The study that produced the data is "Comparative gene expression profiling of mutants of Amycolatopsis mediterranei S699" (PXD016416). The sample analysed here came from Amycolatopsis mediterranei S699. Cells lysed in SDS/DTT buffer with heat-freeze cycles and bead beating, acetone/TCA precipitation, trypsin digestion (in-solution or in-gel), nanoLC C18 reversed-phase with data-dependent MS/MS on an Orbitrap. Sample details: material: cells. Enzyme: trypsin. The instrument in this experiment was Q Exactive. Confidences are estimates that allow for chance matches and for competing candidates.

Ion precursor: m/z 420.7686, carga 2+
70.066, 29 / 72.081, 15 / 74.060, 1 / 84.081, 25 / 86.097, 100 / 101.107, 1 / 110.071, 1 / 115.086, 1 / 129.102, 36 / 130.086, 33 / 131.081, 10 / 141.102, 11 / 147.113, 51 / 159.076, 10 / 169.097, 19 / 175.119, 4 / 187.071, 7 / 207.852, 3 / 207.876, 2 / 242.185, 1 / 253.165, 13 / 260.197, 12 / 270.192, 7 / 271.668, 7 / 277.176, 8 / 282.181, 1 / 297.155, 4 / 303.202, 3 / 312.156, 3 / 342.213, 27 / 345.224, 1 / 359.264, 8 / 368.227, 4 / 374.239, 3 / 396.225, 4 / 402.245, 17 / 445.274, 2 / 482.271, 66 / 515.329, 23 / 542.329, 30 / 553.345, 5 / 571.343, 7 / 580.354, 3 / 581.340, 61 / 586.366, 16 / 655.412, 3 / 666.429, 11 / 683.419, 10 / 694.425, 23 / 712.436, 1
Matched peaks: 147.113 [y1 +K], 260.197 [y2 +L], 359.264 [y3 +V], 571.343 [y5 +PD], 270.192 [b2 +LR], 482.271 [b4 +PD], 581.340 [b5 +V], 694.425 [b6 +L], 129.102 [y1-H2O], 130.086 [y1-NH3], 242.185 [y2-H2O], 253.165 [b2-NH3], 553.345 [a5], 666.429 [a6], 312.156 [PDV internal], 70.066 [Imm-P], 72.081 [Imm-V], 84.081 [Imm-K-NH3], 86.097 [Imm-L/I], 101.107 [Imm-K]
Rank 1: LRPDVLK
Estimated probability: 80%
Observed mass: 839.523 Da